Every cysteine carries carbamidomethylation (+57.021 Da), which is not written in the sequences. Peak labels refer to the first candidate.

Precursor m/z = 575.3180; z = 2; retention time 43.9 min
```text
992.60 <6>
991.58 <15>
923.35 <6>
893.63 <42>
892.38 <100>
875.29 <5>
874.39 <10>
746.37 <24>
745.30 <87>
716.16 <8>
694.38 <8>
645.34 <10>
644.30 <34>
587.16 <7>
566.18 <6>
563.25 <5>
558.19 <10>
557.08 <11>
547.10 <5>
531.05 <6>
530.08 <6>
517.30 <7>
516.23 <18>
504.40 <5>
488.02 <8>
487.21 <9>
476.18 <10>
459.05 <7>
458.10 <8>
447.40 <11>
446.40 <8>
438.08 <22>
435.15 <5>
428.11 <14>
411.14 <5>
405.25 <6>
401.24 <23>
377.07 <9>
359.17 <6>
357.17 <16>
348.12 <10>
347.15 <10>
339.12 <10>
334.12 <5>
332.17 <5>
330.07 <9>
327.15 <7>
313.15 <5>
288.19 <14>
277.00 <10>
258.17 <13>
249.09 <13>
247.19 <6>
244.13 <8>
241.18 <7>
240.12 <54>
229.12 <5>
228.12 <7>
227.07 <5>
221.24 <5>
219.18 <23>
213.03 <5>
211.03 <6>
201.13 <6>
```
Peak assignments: b3-H2O+ (240.12); b3+ (258.17); y2+ (288.19); a4+ (377.07); y3+ (401.24); b4+ (405.25); y4+ (516.23); y4+ iso1 (517.30); y5+ (644.30); y5+ iso1 (645.34); y6+ (745.30); y6+ iso1 (746.37); y7-H2O+ (874.39); y7-H2O+ iso1 (875.29); y7+ (892.38); y8+ (991.58); y8+ iso1 (992.60)
Putative IDs:
1) ASVFTQDLLR [0.99]
Modifications: none
Calculated monoisotopic mass: 1148.6190 Da
Matched intensity: 51%
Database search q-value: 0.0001
Source protein: 1,4-alpha-glucan branching enzyme GlgB (glgB, P39118)
Residues: 491-500
Precursor neutral mass: 1148.621 Da

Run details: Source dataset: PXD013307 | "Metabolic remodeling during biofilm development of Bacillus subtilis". The biological material was derived from Bacillus subtilis subsp. subtilis NCIB 3610 = ATCC 6051 = DSM 10. Conditions of this sample: strain: NCIB 3610; material: pellicle biofilm cells; time: 32 h. The peptides come from proteins digested with trypsin. Fragment ions were generated by HCD. MS2 resolution: low (0.5 m/z tolerance).